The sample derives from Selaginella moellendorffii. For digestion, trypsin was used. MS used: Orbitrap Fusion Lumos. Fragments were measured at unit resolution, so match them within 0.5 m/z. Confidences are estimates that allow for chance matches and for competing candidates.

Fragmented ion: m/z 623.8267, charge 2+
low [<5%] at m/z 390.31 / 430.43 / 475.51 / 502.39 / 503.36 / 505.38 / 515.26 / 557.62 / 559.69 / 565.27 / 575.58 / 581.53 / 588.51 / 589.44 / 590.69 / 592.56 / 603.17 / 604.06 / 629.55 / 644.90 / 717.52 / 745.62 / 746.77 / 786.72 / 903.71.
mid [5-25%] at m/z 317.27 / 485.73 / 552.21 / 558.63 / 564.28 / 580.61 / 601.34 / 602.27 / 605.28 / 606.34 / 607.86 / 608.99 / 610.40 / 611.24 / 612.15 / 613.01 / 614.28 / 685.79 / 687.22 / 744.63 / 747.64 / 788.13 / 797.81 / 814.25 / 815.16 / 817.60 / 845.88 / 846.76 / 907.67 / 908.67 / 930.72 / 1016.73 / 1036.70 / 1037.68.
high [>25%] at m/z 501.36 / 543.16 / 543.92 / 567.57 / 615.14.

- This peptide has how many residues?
  The peptide is 11 residues long.

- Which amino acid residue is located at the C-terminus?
  That is arginine (R).

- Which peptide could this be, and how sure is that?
  LPEYDQAIAAR - 0.99

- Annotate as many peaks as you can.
  567.57 [y(10)++], 615.14 [prec-H2O++], 501.36 [y(5)], 907.67 [y(8)], 1036.70 [y(9)], 744.63 [y(7)], 908.67 [y(8) M+1], 1037.68 [y(9) M+1], 558.63 [y(10)-H2O++], 317.27 [y(3)], 817.60 [b(7)], 930.72 [b(8)], 502.39 [y(5) M+1], 629.55 [y(6)], 430.43 [y(4)], 475.51 [a(4)], 745.62 [y(7) M+1]

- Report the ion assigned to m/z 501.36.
  Peak m/z 501.36 -> y(5): the last 5 residues (AIAAR), charge 1+.